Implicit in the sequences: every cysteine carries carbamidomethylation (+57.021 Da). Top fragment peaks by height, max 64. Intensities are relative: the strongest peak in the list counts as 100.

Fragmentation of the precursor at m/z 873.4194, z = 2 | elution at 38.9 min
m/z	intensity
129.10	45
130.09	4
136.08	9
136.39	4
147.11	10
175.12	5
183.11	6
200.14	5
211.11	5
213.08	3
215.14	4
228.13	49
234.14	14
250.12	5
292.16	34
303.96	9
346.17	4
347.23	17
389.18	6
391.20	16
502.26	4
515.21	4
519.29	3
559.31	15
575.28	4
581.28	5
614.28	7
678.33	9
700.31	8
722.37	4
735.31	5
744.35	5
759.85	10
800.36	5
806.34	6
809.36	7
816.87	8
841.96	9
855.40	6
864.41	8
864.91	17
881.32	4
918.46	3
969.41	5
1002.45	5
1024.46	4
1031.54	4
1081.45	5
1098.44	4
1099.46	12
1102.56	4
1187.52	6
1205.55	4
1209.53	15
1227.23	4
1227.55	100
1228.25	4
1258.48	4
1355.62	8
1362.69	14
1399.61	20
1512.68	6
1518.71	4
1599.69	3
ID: LNYKPQEEYPDLSK with a sodium ion in place of a proton (+21.982 Da) (unlocalised) - high
What each peak is:
129.10	45	y1-18
130.09	4	y1-17
136.08	9	imm(Y)
136.39	4	unassigned
147.11	10	y1
175.12	5	unassigned
183.11	6	unassigned
200.14	5	a2
211.11	5	b2-17
213.08	3	internal PD
215.14	4	unassigned
228.13	49	b2
234.14	14	y2
250.12	5	unassigned
292.16	34	internal YK
303.96	9	unassigned
346.17	4	unassigned
347.23	17	y3
389.18	6	unassigned
391.20	16	b3
502.26	4	b4-17
515.21	4	unassigned
519.29	3	b4
559.31	15	y5
575.28	4	unassigned
581.28	5	unassigned
614.28	7	y10^2
678.33	9	y11^2
700.31	8	b11^2
722.37	4	y6
735.31	5	unassigned
744.35	5	unassigned
759.85	10	y12^2
800.36	5	b13^2
806.34	6	unassigned
809.36	7	unassigned
816.87	8	y13^2
841.96	9	unassigned
855.40	6	unassigned
864.41	8	precursor-18^2
864.91	17	precursor-17^2
881.32	4	unassigned
918.46	3	unassigned
969.41	5	unassigned
1002.45	5	y8
1024.46	4	b8
1031.54	4	unassigned
1081.45	5	unassigned
1098.44	4	unassigned
1099.46	12	unassigned
1102.56	4	unassigned
1187.52	6	b9
1205.55	4	unassigned
1209.53	15	y10-18
1227.23	4	unassigned
1227.55	100	y10
1228.25	4	unassigned
1258.48	4	unassigned
1355.62	8	y11
1362.69	14	unassigned
1399.61	20	b11
1512.68	6	b12
1518.71	4	y12
1599.69	3	unassigned

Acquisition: Sample: Mus musculus. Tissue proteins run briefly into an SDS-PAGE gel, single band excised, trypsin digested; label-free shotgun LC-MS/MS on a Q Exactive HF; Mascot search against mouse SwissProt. Enzyme: trypsin. Instrument: Q Exactive HF; fragmentation: HCD.